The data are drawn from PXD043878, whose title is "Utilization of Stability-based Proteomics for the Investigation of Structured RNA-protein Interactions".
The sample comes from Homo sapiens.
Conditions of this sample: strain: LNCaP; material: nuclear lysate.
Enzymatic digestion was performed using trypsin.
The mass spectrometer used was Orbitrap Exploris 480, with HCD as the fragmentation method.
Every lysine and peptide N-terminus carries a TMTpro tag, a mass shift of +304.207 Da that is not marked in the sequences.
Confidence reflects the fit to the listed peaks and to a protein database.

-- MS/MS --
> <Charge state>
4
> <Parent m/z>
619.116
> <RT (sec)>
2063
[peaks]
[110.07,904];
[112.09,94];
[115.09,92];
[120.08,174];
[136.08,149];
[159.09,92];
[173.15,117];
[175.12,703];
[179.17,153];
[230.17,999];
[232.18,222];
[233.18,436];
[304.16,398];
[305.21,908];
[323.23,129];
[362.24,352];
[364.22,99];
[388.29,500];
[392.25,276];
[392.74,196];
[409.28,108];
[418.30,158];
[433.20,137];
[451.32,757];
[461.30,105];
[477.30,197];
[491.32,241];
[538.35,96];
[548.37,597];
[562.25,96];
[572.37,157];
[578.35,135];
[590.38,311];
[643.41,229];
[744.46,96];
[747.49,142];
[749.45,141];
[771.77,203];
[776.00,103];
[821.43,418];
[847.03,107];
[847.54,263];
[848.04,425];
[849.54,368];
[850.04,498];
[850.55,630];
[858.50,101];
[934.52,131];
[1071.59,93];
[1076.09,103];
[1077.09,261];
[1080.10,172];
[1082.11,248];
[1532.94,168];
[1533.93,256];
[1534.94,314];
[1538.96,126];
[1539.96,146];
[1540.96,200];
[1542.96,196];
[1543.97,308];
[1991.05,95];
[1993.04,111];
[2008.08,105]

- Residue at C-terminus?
  R (arginine).

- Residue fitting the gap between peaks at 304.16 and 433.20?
  The distance between the peaks is 129.04, which fits the residue mass of glutamate (E), 129.04.

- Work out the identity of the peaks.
  305.21 is cleaved tag, 175.12 is y1, 821.43 is b5, 304.16 is y2, 392.25 is b1, 491.32 is b2, 433.20 is y3, 578.35 is b3, 934.52 is b6, 562.25 is y4, 112.09 is immonium R-NH3

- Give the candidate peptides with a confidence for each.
  SVSQDLIKKEEER (firm)

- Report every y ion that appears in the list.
  y1, y2, y3 and y4.

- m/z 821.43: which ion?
  Peak at m/z 821.43, assigned b5: the first 5 residues (SVSQD), charge 1+.

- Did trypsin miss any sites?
  2, C-terminal to K8 and K9.